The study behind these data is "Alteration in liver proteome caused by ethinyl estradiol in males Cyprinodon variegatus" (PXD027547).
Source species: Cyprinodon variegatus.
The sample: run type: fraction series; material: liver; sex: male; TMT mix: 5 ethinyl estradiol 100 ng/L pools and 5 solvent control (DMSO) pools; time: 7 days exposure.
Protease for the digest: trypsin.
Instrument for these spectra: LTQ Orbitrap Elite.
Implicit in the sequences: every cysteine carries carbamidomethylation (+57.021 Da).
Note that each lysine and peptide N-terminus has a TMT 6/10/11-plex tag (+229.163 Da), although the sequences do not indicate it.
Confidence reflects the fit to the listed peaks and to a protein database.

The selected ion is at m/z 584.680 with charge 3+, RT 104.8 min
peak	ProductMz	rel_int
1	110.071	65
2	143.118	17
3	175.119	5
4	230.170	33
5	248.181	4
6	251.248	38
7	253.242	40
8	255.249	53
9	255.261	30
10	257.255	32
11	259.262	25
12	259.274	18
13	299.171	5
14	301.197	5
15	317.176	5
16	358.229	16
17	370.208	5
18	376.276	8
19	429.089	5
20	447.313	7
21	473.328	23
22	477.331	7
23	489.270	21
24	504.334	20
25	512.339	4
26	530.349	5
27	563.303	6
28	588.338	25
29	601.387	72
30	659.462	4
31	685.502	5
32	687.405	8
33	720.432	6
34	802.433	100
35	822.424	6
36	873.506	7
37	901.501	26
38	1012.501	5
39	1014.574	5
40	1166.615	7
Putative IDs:
1) QMVVDVLHPGKA, 99%
PTMs: only the fixed ones | Molecular formula: C73[13C]8H136N18[15N]2O20S | Theoretical neutral mass: 1751.0170 Da | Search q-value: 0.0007 | Neutral mass: 1751.018 Da
Annotation: 447.313: y2+ | 504.334: y3+ | 601.387: y4+ | 301.197: y4++ | 358.229: b1+ | 489.270: b2+ | 588.338: b3+ | 687.405: b4+ | 802.433: b5+ | 901.501: b6+ | 873.506: a6+ | 512.339: internal PGK | 110.071: immonium H | 230.170: intact tag